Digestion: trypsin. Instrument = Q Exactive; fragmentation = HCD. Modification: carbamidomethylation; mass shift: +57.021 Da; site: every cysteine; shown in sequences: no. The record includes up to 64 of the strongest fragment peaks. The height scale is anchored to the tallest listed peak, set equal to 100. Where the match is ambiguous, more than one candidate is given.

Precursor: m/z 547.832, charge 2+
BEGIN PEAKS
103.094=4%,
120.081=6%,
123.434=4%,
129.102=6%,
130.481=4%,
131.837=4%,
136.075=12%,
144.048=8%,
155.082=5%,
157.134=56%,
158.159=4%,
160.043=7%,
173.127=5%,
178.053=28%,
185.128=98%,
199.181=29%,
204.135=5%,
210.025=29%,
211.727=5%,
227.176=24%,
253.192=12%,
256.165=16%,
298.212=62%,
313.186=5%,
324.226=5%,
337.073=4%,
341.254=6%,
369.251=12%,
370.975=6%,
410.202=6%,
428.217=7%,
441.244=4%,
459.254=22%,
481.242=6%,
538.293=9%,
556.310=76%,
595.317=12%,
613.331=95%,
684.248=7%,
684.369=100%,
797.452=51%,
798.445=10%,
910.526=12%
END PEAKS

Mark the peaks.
{"204.14": "y2", "459.25": "y5", "556.31": "y6", "613.33": "y7", "684.37": "y8", "797.45": "y9", "185.13": "b2", "298.21": "b3", "129.10": "y1-H2O", "441.24": "y5-H2O", "538.29": "y6-H2O", "595.32": "y7-H2O", "157.13": "a2", "155.08": "internal GP", "199.18": "internal LL-CO", "227.18": "internal LL", "410.20": "internal PPGTG"}

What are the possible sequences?
ALLLAGPPGTGK [0.99]

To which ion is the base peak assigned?
At m/z 684.369: y8, corresponding to the last 8 residues (AGPPGTGK), charge 1+.

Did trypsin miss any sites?
None.

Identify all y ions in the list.
y2, y5, y6, y7, y8 and y9.

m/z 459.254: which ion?
Identity of m/z 459.254: y5 - the last 5 residues (PGTGK), charge 1+.